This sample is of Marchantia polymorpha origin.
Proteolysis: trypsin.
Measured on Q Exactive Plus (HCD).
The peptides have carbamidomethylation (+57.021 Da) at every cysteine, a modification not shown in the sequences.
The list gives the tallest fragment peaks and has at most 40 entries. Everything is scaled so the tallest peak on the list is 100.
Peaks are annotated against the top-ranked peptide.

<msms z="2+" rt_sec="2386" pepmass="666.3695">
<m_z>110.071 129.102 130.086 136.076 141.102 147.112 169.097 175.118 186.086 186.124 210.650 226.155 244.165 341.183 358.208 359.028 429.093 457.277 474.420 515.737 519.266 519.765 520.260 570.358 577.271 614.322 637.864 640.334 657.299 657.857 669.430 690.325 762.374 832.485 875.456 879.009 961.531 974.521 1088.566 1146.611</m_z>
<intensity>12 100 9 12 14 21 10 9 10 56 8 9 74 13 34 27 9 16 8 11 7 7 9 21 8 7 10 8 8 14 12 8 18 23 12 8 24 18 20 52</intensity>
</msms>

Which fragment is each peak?
y1-H2O = 129.102, y1-NH3 = 130.086, imm(Y) = 136.076, y1 = 147.112, b2-NH3 = 169.097, GQ internal = 186.086, b2 = 186.124, y2-H2O = 226.155, y2 = 244.165, y3-NH3 = 341.183, y3 = 358.208, y4 = 457.277, y5 = 570.358, y11++ = 637.864, prec-NH3++ = 657.857, y6 = 669.430, b7 = 762.374, y7 = 832.485, b8 = 875.456, y8 = 961.531, b9 = 974.521, b10 = 1088.566, y10 = 1146.611

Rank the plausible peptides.
GKGQEYVLVNPK
How sure: confident, 99%

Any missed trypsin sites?
1: after K2.

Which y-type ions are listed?
y1, y2, y3, y4, y5, y6, y7, y8, y10 and y11.

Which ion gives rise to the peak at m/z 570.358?
m/z 570.358 is labelled y5, which refers to the last 5 residues (LVNPK), charge 1+.